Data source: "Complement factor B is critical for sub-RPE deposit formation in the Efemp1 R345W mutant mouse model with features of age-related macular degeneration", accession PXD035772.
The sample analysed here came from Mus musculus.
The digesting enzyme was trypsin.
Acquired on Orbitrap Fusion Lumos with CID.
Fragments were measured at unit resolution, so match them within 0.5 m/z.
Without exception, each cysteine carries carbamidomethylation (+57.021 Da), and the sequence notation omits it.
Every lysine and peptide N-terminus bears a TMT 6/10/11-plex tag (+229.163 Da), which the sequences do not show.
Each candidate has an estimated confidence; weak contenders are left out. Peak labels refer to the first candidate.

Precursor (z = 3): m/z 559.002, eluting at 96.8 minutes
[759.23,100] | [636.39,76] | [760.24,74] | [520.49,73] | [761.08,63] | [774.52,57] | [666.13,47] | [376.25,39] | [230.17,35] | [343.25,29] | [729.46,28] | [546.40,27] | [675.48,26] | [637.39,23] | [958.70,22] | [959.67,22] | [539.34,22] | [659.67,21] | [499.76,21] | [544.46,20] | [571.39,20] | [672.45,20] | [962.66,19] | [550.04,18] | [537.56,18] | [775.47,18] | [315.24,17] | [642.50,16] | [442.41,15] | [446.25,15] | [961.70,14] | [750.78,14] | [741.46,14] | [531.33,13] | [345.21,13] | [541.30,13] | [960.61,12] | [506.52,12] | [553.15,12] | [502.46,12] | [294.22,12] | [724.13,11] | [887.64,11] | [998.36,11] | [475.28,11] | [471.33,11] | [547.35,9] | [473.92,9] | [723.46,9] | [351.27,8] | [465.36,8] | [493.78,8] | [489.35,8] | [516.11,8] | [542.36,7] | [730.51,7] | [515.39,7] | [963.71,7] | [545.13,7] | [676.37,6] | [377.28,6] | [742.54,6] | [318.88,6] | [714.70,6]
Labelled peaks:
- y3, 636.39
- b8++, 520.49
- y4-H2O, 774.52
- y10++, 666.13
- y1, 376.25
- b5, 729.46
- y3 iso1, 637.39
- y2, 539.34
- b4, 672.45
- b7++, 442.41
- b2, 446.25
- a3, 531.33
- b1, 345.21
- b3-H2O, 541.30
- p-H2O+++, 553.15
- y7++, 502.46
- y6++, 473.92
- b5 iso1, 730.51
- y1 iso1, 377.28
- y3++, 318.88
Match: DTLLGPGRPYK [99%]
PTMs: only the fixed ones
Calculated mass: 1673.9870 Da
Matched intensity: 38%
Bonds covered: 8 of 10
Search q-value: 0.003
Species: Mus musculus
Stretches of unproven order: P6-G7